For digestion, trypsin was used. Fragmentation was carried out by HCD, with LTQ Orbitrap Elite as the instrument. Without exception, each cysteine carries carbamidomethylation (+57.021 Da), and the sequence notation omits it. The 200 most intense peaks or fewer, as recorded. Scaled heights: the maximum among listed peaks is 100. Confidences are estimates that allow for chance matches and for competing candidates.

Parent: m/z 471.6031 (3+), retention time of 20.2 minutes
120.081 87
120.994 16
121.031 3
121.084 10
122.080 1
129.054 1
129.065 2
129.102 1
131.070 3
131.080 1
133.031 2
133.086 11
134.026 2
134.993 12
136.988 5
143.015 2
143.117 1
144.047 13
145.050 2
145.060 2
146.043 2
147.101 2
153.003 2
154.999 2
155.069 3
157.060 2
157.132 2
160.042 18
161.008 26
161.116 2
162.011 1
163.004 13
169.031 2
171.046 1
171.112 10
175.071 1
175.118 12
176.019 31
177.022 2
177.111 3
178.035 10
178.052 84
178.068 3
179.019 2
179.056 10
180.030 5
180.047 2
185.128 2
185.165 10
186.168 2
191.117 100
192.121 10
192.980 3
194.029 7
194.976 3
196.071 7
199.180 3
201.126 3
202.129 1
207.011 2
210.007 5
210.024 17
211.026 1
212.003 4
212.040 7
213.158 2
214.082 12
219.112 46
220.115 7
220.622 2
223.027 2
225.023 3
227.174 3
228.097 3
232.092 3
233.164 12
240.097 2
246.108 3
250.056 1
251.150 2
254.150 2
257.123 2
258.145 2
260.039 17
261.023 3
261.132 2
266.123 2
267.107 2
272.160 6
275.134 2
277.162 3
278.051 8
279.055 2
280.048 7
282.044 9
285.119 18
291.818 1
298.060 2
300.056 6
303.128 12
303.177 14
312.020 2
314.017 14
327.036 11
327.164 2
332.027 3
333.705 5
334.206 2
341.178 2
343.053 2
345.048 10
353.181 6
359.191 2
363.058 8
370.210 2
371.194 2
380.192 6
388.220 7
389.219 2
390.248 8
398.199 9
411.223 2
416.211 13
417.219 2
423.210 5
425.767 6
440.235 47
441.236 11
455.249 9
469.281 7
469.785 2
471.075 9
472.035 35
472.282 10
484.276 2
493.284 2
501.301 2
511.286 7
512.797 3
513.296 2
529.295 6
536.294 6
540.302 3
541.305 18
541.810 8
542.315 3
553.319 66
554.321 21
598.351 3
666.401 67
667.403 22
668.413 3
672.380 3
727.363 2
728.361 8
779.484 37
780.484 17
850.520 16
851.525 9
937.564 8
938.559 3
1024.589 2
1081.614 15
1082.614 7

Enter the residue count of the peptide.
13 residues.

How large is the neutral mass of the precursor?
By the relation M = (m/z − 1.00728) × 3, M is 1411.787 Da.

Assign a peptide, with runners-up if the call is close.
AFIGSSALIIHQR - firm, 99%

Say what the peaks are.
imm F (120.081); imm F 13C (121.084); internal IG-CO (143.117); internal GS (145.060); internal SS-H2O (157.060); internal AL-CO (157.132); internal IG (171.112); internal SS (175.071); y1 (175.118); internal AL (185.128); a2 (191.117); a2 13C (192.121); internal LI-CO (199.180); internal GSS-H2O (214.082); b2 (219.112); b2 13C (220.115); y3 2+ (220.622); internal LI (227.174); internal SSA-H2O (228.097); internal GSS (232.092); internal SSA (246.108); internal IH (251.150); internal SAL-H2O (254.150); internal IGS (258.145); internal HQ (266.123); internal SAL (272.160); y4 2+ (277.162); internal GSSA (303.128); y2 (303.177); y5 2+ (333.705); y5 2+ 13C (334.206); internal SSAL (359.191); y6 2+ (390.248); y3-NH3 (423.210); y7 2+ (425.767); y3 (440.235); y3 13C (441.236); y8 2+ (469.281); y8 2+ 13C (469.785); y9 2+ (512.797); y9 2+ 13C (513.296); y4-NH3 (536.294); y10 2+ (541.305); y10 2+ 13C (541.810); y10 2+ 13C2 (542.315); y4 (553.319); y4 13C (554.321); y5 (666.401); y5 13C (667.403); y6 (779.484); y6 13C (780.484); y7 (850.520); y7 13C (851.525); y8 (937.564); y9 (1024.589); y10 (1081.614); y10 13C (1082.614)

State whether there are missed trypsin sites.
No, none.

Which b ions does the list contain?
b2.